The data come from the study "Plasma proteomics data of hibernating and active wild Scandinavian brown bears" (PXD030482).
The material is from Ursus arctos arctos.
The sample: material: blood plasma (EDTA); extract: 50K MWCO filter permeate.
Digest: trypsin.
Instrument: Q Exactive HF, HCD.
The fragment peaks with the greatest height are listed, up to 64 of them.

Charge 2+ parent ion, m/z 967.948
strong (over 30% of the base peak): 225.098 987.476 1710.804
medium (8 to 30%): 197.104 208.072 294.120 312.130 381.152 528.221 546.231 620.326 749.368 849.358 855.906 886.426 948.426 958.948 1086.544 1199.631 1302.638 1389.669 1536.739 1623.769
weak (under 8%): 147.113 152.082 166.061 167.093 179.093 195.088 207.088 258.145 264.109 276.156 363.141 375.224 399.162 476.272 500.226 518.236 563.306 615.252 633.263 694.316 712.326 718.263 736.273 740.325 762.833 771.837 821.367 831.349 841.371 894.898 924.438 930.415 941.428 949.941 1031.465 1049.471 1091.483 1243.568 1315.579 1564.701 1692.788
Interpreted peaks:
b2: 225.10
y9: 987.48
y16: 1710.80
b3: 312.13
y13: 1389.67
y8: 886.43
y15: 1623.77
y6: 620.33
y10: 1086.54
y7: 749.37
y14: 1536.74
b8: 849.36
b5-H2O: 528.22
b4-H2O: 381.15
y12: 1302.64
a2: 197.10
b9: 948.43
b3-H2O: 294.12
p-H2O^2+: 958.95
y16^2+: 855.91
y11: 1199.63
b5: 546.23
b15-H2O^2+: 771.84
y2-H2O: 258.15
y2: 276.16
b16-H2O^2+: 821.37
y16-H2O: 1692.79
b4: 399.16
a5: 518.24
b7: 736.27
b7-H2O: 718.26
b17^2+: 894.90
b12: 1315.58
y17^2+: 924.44
b6-H2O: 615.25
b10-H2O: 1031.47
b2-H2O: 207.09
b6: 633.26
y4: 476.27
b8-H2O: 831.35
y3: 375.22
b9-H2O: 930.42
b10: 1049.47
y1: 147.11
y5: 563.31
Potential peptides:
1. SHSSFSCLVTHEGSTVEK, 0.99
Mods: none; Calculated monoisotopic mass: 1933.8840 Da; Explained intensity: 86%; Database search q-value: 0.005